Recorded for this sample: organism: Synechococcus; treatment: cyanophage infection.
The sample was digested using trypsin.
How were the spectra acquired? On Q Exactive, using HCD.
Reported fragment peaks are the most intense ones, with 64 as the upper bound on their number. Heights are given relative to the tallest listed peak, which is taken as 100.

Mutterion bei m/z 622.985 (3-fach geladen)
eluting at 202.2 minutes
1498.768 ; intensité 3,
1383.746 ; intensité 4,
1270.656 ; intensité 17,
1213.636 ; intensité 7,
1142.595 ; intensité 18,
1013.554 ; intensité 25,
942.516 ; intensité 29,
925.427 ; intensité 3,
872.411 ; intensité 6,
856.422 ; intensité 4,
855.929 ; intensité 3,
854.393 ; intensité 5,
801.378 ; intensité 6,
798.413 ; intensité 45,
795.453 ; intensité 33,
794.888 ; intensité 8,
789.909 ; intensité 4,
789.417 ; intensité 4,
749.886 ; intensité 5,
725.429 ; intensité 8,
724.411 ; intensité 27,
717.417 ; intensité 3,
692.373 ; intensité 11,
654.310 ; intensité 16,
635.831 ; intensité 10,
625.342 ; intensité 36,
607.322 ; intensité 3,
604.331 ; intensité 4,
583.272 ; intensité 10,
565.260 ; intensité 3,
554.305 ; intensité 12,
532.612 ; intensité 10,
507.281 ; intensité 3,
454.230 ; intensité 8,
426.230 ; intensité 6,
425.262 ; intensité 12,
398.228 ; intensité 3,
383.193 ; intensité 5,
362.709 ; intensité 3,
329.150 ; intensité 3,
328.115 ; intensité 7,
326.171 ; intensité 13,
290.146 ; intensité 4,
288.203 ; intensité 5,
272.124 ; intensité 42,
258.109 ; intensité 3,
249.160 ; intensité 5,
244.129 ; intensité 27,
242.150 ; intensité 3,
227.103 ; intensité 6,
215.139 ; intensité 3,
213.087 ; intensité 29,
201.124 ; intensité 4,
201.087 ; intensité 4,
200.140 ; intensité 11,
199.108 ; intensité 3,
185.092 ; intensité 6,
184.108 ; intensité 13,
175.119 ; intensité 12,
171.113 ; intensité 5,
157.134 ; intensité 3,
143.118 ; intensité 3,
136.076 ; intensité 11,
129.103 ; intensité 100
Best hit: [+57.0215]-VDPDLGAEAFAVAEHLR (0.80)
Neutral mass: 1865.933 Da
Interpreted peaks: a1 129.10; internal LG-CO 143.12; internal LG 171.11; y1 175.12; internal DP-CO 185.09; internal AE 201.09; internal DP 213.09; internal LGA 242.15; a2 244.13; internal GAE 258.11; b2 272.12; y2 288.20; internal PDL 326.17; internal DPD 328.12; y6++ 362.71; internal PDLG 383.19; y7++ 398.23; y3 425.26; internal PDLGA 454.23; y9++ 507.28; y15+++ 532.61; y4 554.31; internal PDLGAE 583.27; y11++ 607.32; y5 625.34; y12++ 635.83; b6 654.31; y13++ 692.37; y6 724.41; y14++ 749.89; y7 795.45; y15++ 798.41; b8 854.39; y16++ 855.93; b9 925.43; y8 942.52; y9 1013.55; y10 1142.60; y11 1213.64; y12 1270.66; y13 1383.75; y14 1498.77